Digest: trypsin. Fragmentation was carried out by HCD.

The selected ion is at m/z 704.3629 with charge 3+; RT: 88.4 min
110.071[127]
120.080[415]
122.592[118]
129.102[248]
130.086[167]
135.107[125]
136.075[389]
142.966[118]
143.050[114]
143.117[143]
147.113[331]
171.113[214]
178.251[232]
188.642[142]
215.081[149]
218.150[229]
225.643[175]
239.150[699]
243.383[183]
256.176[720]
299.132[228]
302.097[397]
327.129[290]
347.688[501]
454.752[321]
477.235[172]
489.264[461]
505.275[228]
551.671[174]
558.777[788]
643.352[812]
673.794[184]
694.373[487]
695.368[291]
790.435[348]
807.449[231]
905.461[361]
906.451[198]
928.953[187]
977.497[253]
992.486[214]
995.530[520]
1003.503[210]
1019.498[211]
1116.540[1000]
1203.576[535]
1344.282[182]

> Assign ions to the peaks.
b2-NH3^2 at 120.08 | y1-H2O at 129.10 | y1-NH3 at 130.09 | y1 at 147.11 | b4^2 at 225.64 | b2-NH3 at 239.15 | b2 at 256.18 | internal SPN at 299.13 | internal PND at 327.13 | b6^2 at 347.69 | b8^2 at 454.75 | b9-H2O^2 at 489.26 | y9^2 at 558.78 | y5 at 643.35 | b6 at 694.37 | y6 at 790.44 | b7 at 807.45 | y7 at 905.46 | b9 at 995.53 | y8 at 1019.50 | y9 at 1116.54 | y10 at 1203.58

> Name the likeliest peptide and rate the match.
VRPPPM(ox)LTSPNDFPNWVK (confidence 98%)

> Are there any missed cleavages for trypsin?
No site was missed.

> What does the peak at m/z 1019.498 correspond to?
That peak, m/z 1019.498, is y8: the last 8 residues (NDFPNWVK), charge 1+.